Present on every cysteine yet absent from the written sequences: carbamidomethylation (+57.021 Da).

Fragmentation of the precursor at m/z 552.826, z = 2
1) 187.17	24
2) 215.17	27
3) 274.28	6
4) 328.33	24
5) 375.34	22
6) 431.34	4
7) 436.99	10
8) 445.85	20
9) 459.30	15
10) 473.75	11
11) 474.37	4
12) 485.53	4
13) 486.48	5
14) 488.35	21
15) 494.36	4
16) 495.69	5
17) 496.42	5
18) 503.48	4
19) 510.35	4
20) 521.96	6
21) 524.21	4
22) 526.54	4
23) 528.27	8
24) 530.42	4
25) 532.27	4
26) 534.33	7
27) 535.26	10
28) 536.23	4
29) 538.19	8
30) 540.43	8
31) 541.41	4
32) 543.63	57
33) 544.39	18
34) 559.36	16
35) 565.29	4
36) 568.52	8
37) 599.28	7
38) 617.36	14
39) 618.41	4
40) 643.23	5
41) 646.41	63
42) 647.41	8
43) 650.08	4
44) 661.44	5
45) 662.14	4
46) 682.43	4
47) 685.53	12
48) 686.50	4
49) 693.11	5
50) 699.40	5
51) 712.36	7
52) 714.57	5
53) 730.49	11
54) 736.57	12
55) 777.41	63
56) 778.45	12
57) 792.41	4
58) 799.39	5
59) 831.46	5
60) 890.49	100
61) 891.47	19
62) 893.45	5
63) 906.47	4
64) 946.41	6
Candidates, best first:
  TLLMSALTVR (99%)
Formula: C48H89N13O14S
Monoisotopic mass: 1103.6373 Da
Cleavages seen: 7 of 9
Neutral mass: 1103.637 Da
Peak labels: 187.17 a2 | 215.17 b2 | 274.28 y2 | 328.33 b3 | 375.34 y3 | 431.34 a4 | 436.99 y8-H2O²⁺ | 445.85 y8²⁺ | 459.30 b4 | 488.35 y4 | 528.27 b5-H2O | 543.63 precursor-H2O²⁺ | 559.36 y5 | 599.28 b6-H2O | 617.36 b6 | 618.41 b6 13C | 646.41 y6 | 647.41 y6 13C | 712.36 b7-H2O | 730.49 b7 | 777.41 y7 | 778.45 y7 13C | 831.46 b8 | 890.49 y8 | 891.47 y8 13C

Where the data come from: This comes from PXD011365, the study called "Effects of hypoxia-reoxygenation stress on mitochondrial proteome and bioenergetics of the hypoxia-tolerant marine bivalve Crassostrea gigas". Origin (species): Magallana gigas. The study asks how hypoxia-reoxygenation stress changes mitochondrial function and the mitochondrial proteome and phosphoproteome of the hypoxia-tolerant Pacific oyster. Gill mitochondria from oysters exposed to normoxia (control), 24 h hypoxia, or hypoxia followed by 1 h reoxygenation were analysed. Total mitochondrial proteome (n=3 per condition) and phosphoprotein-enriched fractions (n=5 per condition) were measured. Sample details: material: gill mitochondria; extract: phosphoprotein-enriched mitochondrial proteins. enzyme=trypsin. Fragment m/z values are accurate only to about 0.5.